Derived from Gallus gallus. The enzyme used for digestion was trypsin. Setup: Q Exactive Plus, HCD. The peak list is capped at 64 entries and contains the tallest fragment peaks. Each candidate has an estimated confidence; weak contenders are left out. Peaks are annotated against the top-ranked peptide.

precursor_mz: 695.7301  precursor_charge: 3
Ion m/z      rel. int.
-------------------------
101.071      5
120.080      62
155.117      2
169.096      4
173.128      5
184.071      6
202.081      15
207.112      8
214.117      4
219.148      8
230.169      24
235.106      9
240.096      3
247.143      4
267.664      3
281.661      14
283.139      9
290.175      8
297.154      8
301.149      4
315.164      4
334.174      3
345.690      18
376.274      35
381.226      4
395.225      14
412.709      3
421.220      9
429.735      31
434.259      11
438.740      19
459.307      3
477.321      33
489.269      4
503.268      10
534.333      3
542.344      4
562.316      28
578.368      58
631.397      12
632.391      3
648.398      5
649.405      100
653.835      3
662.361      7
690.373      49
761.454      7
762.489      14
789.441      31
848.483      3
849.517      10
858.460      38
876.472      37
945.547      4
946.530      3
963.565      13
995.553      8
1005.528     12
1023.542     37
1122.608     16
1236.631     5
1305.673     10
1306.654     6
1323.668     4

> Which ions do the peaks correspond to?
y1 +K(tmt) 376.274, y2 +T 477.321, y3 +T 578.368, y4 +A 649.405, y5 +I 762.489, y6 +S 849.517, y7 +N 963.565, b2 +(tmt)-GF 434.259, b3 +Q 562.316, b4 +Q 690.373, b5 +V 789.441, b6 +S 876.472, b7 +F 1023.542, b8 +V 1122.608, y2-H2O 459.307, y4-H2O 631.397, y7-H2O 945.547, y7-NH3 946.530, b6-H2O 858.460, b7-H2O 1005.528, b10-H2O 1305.673, b10-NH3 1306.654, a6 848.483, internal NS-H2O 184.071, internal NS 202.081, internal SF-CO 207.112, internal VN 214.117, internal FV-CO 219.148, internal SF 235.106, internal FV 247.143, internal VNS-H2O 283.139, internal QVS-H2O 297.154, internal VNS 301.149, internal QVS 315.164, internal VSF 334.174, Q immonium 101.071, F immonium 120.080, tag ion 230.169

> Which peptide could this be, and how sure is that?
(tmt)-GFQQVSFVNSIATTK(tmt) [99%]

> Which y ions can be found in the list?
y1, y2, y3, y4, y5, y6 and y7.